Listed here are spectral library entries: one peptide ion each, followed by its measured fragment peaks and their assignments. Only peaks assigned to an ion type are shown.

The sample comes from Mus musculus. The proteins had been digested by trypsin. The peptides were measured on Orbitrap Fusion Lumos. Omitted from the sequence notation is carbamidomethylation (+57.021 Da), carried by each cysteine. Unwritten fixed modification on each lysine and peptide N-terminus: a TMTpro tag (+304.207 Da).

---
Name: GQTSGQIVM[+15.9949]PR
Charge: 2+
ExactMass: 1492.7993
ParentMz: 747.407
mass: [863.452, 255.145, 272.171, 1301.674, 976.536, 175.118, 1047.609, 490.294, 839.471, 940.518, 355.208, 678.373, 1075.603, 591.341, 362.235, 948.541, 735.394, 305.214, 835.457, 158.092, 462.299, 454.276, 1068.579, 374.166, 567.360]
relInt: [100, 61, 54, 52, 37, 32, 26, 23, 22, 21, 19, 19, 19, 18, 18, 18, 17, 17, 16, 13, 12, 12, 10, 9, 9]
annotation: ["b6", "y2-NH3", "y2", "b10-H2O", "b7", "y1", "a8", "b2", "y8-CH4SO", "y9-CH4SO", "y3-CH4SO", "b4", "b8", "b3", "b1", "a7", "b5", "intact tag", "a6", "y1-NH3", "a2", "y4-CH4SO", "y10-CH4SO", "QTSG internal", "y5-CH4SO"]
Certainty: secure, 99%

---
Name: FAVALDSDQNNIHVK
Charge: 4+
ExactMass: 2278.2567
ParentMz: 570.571
mass: [523.319, 622.387, 451.319, 687.446, 452.282, 550.387, 120.080, 305.214, 110.071, 1473.758, 1358.733, 1139.655, 344.227, 594.393, 251.149, 424.287, 495.324, 1456.740, 229.118]
relInt: [100, 87, 82, 52, 39, 36, 34, 22, 17, 16, 15, 11, 11, 11, 11, 8, 8, 7, 6]
annotation: ["b2", "b3", "y1", "y3", "b1", "y2", "immonium F", "intact tag", "immonium H", "y10", "y9", "y7-NH3", "y3++", "a3", "IH internal", "a1", "a2", "y10-NH3", "LD internal"]
Certainty: secure, 99%

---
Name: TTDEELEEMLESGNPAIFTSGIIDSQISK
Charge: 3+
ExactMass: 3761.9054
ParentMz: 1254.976
mass: [880.419, 1251.588, 993.504, 1122.546, 538.351, 451.319, 1382.627, 622.335, 981.551, 651.434, 169.097, 751.378, 866.525, 1094.635, 259.092, 1495.706, 243.133, 305.214, 282.180, 1264.738, 1624.748, 406.261, 2033.912, 120.080, 1599.884, 779.493, 141.102, 852.424, 507.308, 212.102, 259.103, 1351.770, 1223.594, 1452.818, 1207.718, 965.508, 372.175, 172.071, 374.173, 1364.614, 762.468, 241.081, 1094.555]
relInt: [100, 99, 86, 85, 56, 36, 33, 30, 27, 25, 25, 25, 23, 21, 19, 16, 14, 13, 13, 12, 12, 10, 10, 9, 8, 8, 7, 7, 6, 6, 5, 5, 5, 5, 4, 4, 4, 4, 4, 4, 3, 3, 3]
annotation: ["b5", "b8", "b6", "b7", "y2", "y1", "b9", "b3", "y6", "y3", "PA internal", "b4", "y5", "y7", "EE internal", "b10", "EL internal", "intact tag", "PAI internal", "y9", "b11", "b1", "b16-NH3", "immonium F", "y12", "y4", "PA-CO internal", "a5", "b2", "NP internal", "SGN internal", "y10", "a8", "y11", "y8", "a6", "EEL internal", "GN internal", "EML internal", "b9-H2O", "y4-NH3", "EE-H2O internal", "a7"]
Certainty: secure, 99%

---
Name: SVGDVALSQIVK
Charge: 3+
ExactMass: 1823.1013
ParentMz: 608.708
mass: [833.467, 663.362, 550.388, 762.431, 451.319, 663.471, 946.550, 216.097, 734.436, 1015.572, 305.214, 1033.583, 491.314, 878.561, 392.246, 548.336, 774.503, 329.181, 791.530, 805.472, 773.519, 201.123, 1161.641, 1143.631, 183.112, 157.133, 185.128, 311.171, 918.554, 173.055]
relInt: [100, 85, 71, 68, 54, 20, 12, 11, 8, 8, 8, 7, 7, 7, 5, 5, 4, 4, 3, 3, 3, 3, 2, 2, 2, 2, 2, 2, 1, 1]
annotation: ["b6", "b4", "y2", "b5", "y1", "y3", "b7", "SQ internal", "a5", "b8-H2O", "intact tag", "b8", "b2", "y5", "b1", "b3", "y4-NH3", "LSQ internal", "y4", "a6", "y4-H2O", "LS internal", "b9", "b9-H2O", "LS-H2O internal", "AL-CO internal", "AL internal", "LSQ-H2O internal", "a7", "GD internal"]
Certainty: secure, 99%